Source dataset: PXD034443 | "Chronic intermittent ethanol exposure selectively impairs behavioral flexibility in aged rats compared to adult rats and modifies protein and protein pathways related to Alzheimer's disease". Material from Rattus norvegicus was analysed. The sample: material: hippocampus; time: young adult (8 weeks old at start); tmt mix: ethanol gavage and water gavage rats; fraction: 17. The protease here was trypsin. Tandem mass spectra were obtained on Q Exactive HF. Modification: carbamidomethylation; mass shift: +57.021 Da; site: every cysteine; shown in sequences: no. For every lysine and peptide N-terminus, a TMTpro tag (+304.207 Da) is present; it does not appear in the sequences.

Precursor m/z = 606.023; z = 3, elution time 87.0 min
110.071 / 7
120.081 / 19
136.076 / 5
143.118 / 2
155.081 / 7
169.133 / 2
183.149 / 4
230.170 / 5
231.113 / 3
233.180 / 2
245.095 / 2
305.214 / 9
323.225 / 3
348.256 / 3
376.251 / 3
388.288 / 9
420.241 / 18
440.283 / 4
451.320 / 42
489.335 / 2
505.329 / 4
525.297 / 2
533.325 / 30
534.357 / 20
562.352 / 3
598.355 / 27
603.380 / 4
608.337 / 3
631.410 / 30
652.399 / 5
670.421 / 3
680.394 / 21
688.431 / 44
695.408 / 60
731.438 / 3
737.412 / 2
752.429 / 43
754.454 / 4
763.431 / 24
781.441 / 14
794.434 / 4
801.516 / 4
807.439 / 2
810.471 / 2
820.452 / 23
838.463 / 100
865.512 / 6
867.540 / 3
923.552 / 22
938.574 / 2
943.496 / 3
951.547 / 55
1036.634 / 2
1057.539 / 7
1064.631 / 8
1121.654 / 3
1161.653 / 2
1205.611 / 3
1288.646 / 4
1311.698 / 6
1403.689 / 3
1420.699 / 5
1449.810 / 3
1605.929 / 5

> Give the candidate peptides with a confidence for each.
DIFTGLIGPM(+15.99)K
Certainty: 0.99

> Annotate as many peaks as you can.
451.320 (y1), 598.355 (y2), 695.408 (y3), 752.429 (y4), 865.512 (y5), 420.241 (b1), 533.325 (b2), 680.394 (b3), 781.441 (b4), 838.463 (b5), 951.547 (b6), 1064.631 (b7), 1121.654 (b8), 534.357 (y2-CH4SO), 631.410 (y3-CH4SO), 688.431 (y4-CH4SO), 801.516 (y5-CH4SO), 763.431 (b4-H2O), 820.452 (b5-H2O), 505.329 (a2), 652.399 (a3), 810.471 (a5), 923.552 (a6), 1036.634 (a7), 155.081 (int GP), 245.095 (int PM(+15.99)), 120.081 (immonium F), 305.214 (cleaved tag)

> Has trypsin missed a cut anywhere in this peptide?
No.

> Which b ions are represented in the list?
b1, b2, b3, b4, b5, b6, b7 and b8.

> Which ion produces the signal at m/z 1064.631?
That peak, m/z 1064.631, is b7: the first 7 residues (DIFTGLI), charge 1+.

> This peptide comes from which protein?
Ceruloplasmin (Cp, P13635), residues 542 to 552.